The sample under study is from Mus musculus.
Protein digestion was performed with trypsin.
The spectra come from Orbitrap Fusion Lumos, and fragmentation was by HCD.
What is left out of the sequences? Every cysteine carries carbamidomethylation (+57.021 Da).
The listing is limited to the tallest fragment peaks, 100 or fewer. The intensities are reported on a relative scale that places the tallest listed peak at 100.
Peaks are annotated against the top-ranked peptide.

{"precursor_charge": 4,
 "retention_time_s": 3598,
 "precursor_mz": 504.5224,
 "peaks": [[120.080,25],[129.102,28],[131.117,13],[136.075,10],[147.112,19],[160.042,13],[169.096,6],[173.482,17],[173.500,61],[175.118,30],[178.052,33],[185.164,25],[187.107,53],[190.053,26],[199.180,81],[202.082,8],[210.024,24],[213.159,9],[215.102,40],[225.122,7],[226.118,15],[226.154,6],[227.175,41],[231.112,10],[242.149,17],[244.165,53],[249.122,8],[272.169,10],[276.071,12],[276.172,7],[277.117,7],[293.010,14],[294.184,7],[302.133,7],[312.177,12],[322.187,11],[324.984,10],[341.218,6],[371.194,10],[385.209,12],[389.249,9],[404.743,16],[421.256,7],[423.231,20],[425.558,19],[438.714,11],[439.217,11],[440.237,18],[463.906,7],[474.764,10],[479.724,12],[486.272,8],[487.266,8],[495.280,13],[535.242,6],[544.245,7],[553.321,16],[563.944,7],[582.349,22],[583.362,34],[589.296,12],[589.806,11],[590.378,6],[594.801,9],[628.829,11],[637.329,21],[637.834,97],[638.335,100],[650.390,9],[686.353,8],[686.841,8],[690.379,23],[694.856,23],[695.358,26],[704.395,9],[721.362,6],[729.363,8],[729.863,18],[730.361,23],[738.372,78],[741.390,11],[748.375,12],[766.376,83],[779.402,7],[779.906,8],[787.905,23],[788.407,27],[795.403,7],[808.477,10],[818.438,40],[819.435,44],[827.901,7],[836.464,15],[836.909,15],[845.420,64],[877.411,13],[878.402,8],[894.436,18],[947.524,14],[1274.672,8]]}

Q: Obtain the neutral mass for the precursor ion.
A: 2014.060 Da, found by subtracting 1.00728 from the m/z and multiplying the difference by 4.

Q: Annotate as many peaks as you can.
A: 175.118: y1; 312.177: y2; 440.237: y3; 553.321: y4; 690.379: y5; 819.435: y6; 947.524: y7; 1274.672: y10; 637.834: y10(2+); 425.558: y10(3+); 694.856: y11(2+); 738.372: y12(2+); 787.905: y13(2+); 845.420: y14(2+); 563.944: y14(3+); 227.175: b2; 628.829: y10-H2O(2+); 686.353: y11-NH3(2+); 729.363: y12-H2O(2+); 729.863: y12-NH3(2+); 836.909: y14-NH3(2+); 779.906: b14-NH3(2+); 199.180: a2; 302.133: int. DVS; 638.335: y10(2+) M+1; 695.358: y11(2+) M+1; 730.361: y12-NH3(2+) M+1; 788.407: y13(2+) M+1

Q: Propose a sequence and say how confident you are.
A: ILVDVSNPTEKEHLQHR - near certain, 99%

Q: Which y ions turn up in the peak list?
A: y1, y2, y3, y4, y5, y6, y7, y10, y11, y12, y13 and y14.